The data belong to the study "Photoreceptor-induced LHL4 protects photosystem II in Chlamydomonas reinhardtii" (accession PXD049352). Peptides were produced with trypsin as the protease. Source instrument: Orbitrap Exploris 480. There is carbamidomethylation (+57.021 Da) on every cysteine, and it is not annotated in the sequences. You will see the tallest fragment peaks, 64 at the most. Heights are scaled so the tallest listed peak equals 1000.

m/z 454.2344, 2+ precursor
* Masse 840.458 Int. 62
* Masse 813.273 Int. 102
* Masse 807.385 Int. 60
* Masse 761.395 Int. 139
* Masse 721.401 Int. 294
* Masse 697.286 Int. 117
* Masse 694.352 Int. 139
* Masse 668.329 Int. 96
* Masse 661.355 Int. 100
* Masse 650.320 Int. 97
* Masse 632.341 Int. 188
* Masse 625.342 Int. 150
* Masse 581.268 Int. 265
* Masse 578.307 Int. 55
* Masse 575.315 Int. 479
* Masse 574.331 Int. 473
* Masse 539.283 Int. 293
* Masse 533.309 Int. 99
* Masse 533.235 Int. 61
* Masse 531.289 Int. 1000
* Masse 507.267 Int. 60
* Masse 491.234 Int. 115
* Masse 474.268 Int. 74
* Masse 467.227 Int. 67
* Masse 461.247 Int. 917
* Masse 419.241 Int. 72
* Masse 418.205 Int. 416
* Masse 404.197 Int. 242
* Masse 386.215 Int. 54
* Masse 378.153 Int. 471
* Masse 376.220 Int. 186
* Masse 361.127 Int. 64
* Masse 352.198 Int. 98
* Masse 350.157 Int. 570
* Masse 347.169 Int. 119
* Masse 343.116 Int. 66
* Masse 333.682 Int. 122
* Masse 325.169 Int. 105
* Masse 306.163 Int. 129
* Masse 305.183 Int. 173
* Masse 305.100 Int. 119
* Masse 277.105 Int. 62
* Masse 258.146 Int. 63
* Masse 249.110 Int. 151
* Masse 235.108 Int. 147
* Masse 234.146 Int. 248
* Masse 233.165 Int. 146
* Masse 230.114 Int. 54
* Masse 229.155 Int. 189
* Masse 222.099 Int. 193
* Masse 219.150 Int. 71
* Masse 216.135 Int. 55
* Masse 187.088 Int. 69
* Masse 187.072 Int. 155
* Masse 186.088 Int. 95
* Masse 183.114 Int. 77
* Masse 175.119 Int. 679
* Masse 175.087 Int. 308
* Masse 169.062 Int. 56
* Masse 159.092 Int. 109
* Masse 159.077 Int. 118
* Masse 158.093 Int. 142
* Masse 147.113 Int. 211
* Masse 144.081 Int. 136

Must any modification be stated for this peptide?
No modifications to list.

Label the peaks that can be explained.
175.119,y1
461.247,y4
574.331,y5
721.401,y6
187.072,b2
158.093,y1-NH3
352.198,y6-H2O++
169.062,b2-H2O
159.077,a2

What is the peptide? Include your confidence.
ADFISQAR
Match confidence: 98%
Other candidates: none
Looks chimeric with: TLHDNLEYAASK, charge 3, m/z 454.56; its peaks: y1 147.113, y2 234.146, y3 305.183, y4 376.220, b4 467.227, y5 539.283, b5 581.268, y6 668.329, b6 694.352